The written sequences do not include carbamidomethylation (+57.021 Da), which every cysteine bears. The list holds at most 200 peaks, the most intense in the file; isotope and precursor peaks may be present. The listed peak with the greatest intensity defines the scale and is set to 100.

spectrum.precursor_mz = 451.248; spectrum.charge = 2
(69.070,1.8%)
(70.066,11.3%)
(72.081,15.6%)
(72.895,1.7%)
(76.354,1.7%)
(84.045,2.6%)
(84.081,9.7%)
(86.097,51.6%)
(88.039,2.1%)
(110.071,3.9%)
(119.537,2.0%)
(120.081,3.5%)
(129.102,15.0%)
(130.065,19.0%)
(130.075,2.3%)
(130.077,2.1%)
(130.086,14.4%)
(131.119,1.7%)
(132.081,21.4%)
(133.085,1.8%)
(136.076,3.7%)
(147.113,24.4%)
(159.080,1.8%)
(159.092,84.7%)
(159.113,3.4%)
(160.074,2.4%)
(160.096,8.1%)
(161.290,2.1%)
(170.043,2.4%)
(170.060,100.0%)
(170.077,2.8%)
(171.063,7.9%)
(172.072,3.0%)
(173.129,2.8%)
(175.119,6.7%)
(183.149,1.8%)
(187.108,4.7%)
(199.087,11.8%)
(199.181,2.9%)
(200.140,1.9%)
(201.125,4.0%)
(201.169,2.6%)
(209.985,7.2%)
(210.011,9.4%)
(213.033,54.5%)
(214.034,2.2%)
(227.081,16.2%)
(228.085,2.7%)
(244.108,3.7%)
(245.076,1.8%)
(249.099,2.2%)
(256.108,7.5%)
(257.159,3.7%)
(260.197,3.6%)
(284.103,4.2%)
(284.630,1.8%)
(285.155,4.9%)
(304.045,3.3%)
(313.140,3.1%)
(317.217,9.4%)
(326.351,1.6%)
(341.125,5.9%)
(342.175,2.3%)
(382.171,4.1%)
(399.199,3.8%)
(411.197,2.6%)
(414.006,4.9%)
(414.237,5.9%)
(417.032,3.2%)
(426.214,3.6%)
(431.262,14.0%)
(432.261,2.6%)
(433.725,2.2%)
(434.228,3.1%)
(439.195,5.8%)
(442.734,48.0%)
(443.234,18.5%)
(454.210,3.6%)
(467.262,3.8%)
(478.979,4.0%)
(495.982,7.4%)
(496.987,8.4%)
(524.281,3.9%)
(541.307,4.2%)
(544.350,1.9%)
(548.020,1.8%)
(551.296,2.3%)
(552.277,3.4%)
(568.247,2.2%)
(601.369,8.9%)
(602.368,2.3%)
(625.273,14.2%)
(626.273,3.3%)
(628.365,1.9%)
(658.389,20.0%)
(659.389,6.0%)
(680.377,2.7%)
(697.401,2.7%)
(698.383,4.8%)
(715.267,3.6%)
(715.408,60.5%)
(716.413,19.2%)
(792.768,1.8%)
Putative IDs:
#1 WGGGINGIK (prob. 0.99)
Chemical formula: C41H64N12O11; Monoisotopic mass: 900.4818 Da; Intensity explained: 49%; Backbone bonds with an ion: 8 of 8; Species: Toxoplasma gondii; Precursor neutral mass: 900.481 Da; Residues the ladder does not order: none
Fragment ions: immonium K-17 84.081, immonium L/I 86.097, y1-18 129.102, y1-17 130.086, y1 147.113, immonium W 159.092, immonium W M+1 160.096, internal NG 172.072, b2 244.108, y2 260.197, internal GIN 285.155, y3 317.217, internal GGIN 342.175, y4-17 414.237, y4 431.262, y4 M+1 432.261, p-17^2+ 442.734, p-17^2+ M+1 443.234, y5 544.350, b6-17 568.247, y6 601.369, y6 M+1 602.368, b7-17 625.273, b7-17 M+1 626.273, y7 658.389, y7 M+1 659.389, y8-17 698.383, y8 715.408, y8 M+1 716.413

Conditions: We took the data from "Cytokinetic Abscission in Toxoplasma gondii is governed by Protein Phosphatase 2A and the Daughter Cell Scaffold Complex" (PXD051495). organism=Toxoplasma gondii. The study characterizes a predicted protein phosphatase 2A complex (PP2A-2) and Daughter Cell Scaffold proteins needed for cytokinetic abscission in Toxoplasma gondii tachyzoites. Co-immunoprecipitation of epitope-tagged PP2A-A2 (myc) and PP2A-C2 (Ty) from conditional knockdown strains, with the parental DiCre strain as control, was analysed by mass spectrometry to find interacting partners, in one biological replicate; the soluble input fraction was also analysed. Protease used: trypsin. Spectra from Q Exactive HF.